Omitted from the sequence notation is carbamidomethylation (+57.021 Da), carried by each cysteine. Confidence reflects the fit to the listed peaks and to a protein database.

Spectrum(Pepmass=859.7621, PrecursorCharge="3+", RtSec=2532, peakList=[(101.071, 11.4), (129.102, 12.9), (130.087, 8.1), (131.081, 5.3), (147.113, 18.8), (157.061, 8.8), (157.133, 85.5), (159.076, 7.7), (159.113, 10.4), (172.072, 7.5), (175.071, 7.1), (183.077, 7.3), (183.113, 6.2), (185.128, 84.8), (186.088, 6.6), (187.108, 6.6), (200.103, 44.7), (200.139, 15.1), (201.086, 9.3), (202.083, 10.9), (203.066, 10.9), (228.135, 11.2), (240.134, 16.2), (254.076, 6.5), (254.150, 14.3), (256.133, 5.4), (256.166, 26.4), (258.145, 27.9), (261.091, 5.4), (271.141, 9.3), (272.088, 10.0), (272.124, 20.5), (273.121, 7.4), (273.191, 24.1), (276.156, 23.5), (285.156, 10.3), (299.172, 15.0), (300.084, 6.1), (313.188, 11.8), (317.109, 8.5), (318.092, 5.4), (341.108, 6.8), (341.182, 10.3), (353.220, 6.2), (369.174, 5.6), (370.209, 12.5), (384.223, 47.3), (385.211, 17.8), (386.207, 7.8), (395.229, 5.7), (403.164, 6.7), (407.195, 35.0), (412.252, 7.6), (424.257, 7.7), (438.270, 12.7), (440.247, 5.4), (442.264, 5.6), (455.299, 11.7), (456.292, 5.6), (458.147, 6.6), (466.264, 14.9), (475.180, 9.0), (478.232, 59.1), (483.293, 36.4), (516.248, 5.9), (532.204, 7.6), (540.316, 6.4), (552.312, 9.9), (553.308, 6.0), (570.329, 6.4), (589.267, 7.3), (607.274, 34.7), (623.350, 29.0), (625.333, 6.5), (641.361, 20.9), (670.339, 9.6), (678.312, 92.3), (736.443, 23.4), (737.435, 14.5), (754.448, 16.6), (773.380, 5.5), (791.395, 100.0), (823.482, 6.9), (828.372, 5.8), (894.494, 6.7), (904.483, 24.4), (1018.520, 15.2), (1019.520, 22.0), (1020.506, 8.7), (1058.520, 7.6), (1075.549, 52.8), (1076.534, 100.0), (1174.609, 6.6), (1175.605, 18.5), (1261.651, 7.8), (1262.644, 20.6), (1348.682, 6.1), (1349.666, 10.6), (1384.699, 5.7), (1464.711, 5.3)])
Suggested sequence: AIAQVGTISANSDSSVGN[Deamidated]IIAEAMEK (50%) or AIAQVGTISAN[Deamidated]SDSSVGNIIAEAMEK (35%) or something else (15%)
Fragment ions, taking the likeliest candidate: 101.071 is Imm-Q; 129.102 is y1-H2O; 130.087 is y1-NH3; 131.081 is internal-GT-CO; 147.113 is y1; 157.061 is internal-SS-H2O; 157.133 is a2; 159.076 is internal-GT; 159.113 is internal-SV-CO; 175.071 is internal-SS; 183.077 is internal-AE-H2O; 185.128 is b2; 186.088 is internal-AN; 187.108 is internal-SV; 200.103 is internal-AQ; 200.139 is internal-QV-CO; 201.086 is internal-AE; 202.083 is internal-NS; 203.066 is internal-SD; 228.135 is internal-QV; 256.166 is b3; 258.145 is y2-H2O; 261.091 is internal-ME; 272.124 is internal-VGN[Deamidated]; 273.121 is internal-SAN; 276.156 is y2; 285.156 is internal-QVG; 299.172 is internal-AQV; 313.188 is internal-IAQ; 317.109 is internal-NSD; 384.223 is b4; 385.211 is internal-VGN[Deamidated]I; 386.207 is internal-QVGT; 403.164 is internal-AEAM; 407.195 is y3; 455.299 is a5; 466.264 is b5-NH3; 478.232 is y4; 483.293 is b5; 540.316 is b6; 589.267 is y5-H2O; 607.274 is y5; 623.350 is b7-H2O; 641.361 is b7; 678.312 is y6; 736.443 is b8-H2O; 754.448 is b8; 773.380 is y7-H2O; 791.395 is y7; 823.482 is b9-H2O; 894.494 is b10-H2O; 904.483 is y8; 1019.520 is y9; 1058.520 is y10-H2O; 1076.534 is y10; 1175.605 is y11; 1262.644 is y12; 1349.666 is y13; 1464.711 is y14

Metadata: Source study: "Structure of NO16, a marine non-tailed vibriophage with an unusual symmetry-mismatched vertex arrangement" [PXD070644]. Organisms in this study: Vibrio anguillarum and Elsinorevirus NO16. Conditions of this sample: material: SDS-PAGE gel band (60 kDa) of purified phage preparation; extract: in-gel trypsin digestion. Protease for the digest: trypsin. Fragmentation: HCD; instrument: Orbitrap Exploris 240.